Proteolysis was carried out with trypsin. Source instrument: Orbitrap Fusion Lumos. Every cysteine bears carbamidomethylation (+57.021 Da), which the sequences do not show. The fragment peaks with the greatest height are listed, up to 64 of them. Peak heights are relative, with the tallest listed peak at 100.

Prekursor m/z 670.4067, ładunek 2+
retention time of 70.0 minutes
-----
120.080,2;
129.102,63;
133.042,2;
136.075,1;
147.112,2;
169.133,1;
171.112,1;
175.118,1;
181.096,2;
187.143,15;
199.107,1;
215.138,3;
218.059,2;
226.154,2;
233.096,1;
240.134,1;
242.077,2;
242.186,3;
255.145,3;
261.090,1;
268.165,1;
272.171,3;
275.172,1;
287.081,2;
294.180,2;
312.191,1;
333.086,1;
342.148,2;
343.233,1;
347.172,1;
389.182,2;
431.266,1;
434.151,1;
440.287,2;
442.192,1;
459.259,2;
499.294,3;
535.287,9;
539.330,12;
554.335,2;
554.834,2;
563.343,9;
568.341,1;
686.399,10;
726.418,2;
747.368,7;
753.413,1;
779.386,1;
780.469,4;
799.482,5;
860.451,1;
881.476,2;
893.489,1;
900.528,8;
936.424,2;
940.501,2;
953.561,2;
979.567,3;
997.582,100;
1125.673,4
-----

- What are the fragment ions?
  175.118 = y1 +R, 272.171 = y2 +P, 539.330 = y5 +PAV, 686.399 = y6 +F, 799.482 = y7 +L, 900.528 = y8 +T, 997.582 = y9 +P, 499.294 = y9++, 1125.673 = y10 +K, 563.343 = y10++, 215.138 = b2 +TL, 343.233 = b3 +K, 440.287 = b4 +P, 255.145 = y2-NH3, 979.567 = y9-H2O, 554.335 = y10-H2O++, 554.834 = y10-NH3++, 187.143 = a2, 171.112 = internal AV, 181.096 = internal PT-H2O, 199.107 = internal PT, 226.154 = internal KP, 242.186 = internal LK, 268.165 = internal PAV, 294.180 = internal PTL-H2O, 312.191 = internal PTL, 459.259 = internal PTLF, 120.080 = imm F

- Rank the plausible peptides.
  TLKPTLFPAVPR
Assignment confidence: 0.99